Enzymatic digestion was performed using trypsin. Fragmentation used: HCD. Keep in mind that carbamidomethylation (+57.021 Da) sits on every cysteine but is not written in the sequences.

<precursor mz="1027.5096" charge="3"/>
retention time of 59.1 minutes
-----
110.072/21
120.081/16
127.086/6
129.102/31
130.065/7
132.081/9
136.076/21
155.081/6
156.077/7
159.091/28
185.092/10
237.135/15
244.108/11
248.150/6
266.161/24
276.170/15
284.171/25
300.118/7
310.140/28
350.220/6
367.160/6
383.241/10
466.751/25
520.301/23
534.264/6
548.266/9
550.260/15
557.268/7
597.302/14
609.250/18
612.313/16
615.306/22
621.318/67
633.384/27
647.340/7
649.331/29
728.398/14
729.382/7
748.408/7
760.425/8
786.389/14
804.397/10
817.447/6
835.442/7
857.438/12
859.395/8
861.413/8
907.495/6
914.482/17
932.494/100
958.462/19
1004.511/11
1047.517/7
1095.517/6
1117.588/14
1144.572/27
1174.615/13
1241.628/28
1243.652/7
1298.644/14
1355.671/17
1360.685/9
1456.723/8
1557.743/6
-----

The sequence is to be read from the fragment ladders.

The precursor ion (m/z 1027.5096, charge 3+) has a neutral mass of 3079.507 Da.

Starting from water plus a proton (19.018), the y series reads from the C-terminus:
y2 284.171: +265.153 = a gap that could be H + K
y3 383.241: +99.070 = V
y4 520.301: +137.060 = H
y5 633.384: +113.083 = L/I
y6 748.408: +115.024 = D
y7 835.442: +87.034 = S
y8 932.494: +97.052 = P
y9 1047.517: +115.023 = D
y10 1144.572: +97.055 = P
y11 1241.628: +97.056 = P
y12 1298.644: +57.016 = G
y13 1355.671: +57.027 = G
y14 1456.723: +101.052 = T
The whole peptide (MH+) lies 1623.79 above the last y ion, matching an open gap

Reading the b ions from the N-terminus, with a proton (1.007) as the start:
b? 615.306: +614.299 = an open gap
b? 728.398: +113.092 = L/I
b? 857.438: +129.040 = E
b? 1004.511: +147.073 = F
b? 1117.588: +113.077 = L/I
b? 1174.615: +57.027 = G
b? 1360.685: +186.070 = W

The complement of y 1456.723 lies 264.11 from b 1360.685: a gap that could be T + Y

From these steps alone: {614.299}LEFLGW{264.11}TGGPPDPSDLHV{265.153}. Mass does not tell L from I, so L stands for either.

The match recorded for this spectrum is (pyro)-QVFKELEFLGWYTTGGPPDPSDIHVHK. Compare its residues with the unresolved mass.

614.299: (pyro)-QVFKE, 614.306 by calculation
264.11: YT, 264.111 by calculation
265.153: HK, 265.154 by calculation
Calculated mass 3079.508 Da; observed 3079.507 Da.

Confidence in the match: high
Fragment matches:
H immonium 110.072
F immonium 120.081
GP-CO internal 127.086
y(1)-H2O 129.102
Y immonium 136.076
GP internal 155.081
W immonium 159.091
PS internal 185.092
HV internal 237.135
GW internal 244.108
y(2)-H2O 266.161
FK internal 276.170
y(2) 284.171
DPS internal 300.118
PPD internal 310.140
IHV internal 350.220
GPPD internal 367.160
y(3) 383.241
y(8)^2+ 466.751
y(4) 520.301
PSDIH internal 550.260
b(5)-H2O 597.302
PPDPSD internal 609.250
y(11)-H2O^2+ 612.313
b(5) 615.306
y(11)^2+ 621.318
y(5) 633.384
PSDIHV internal 649.331
b(6) 728.398
y(6) 748.408
b(13)-NH3^2+ 804.397
y(7) 835.442
b(7) 857.438
y(8)-H2O 914.482
y(8) 932.494
b(8) 1004.511
y(9) 1047.517
b(9) 1117.588
y(10) 1144.572
b(10) 1174.615
y(11) 1241.628
y(12) 1298.644
y(13) 1355.671
b(11) 1360.685
y(14) 1456.723
y(15) 1557.743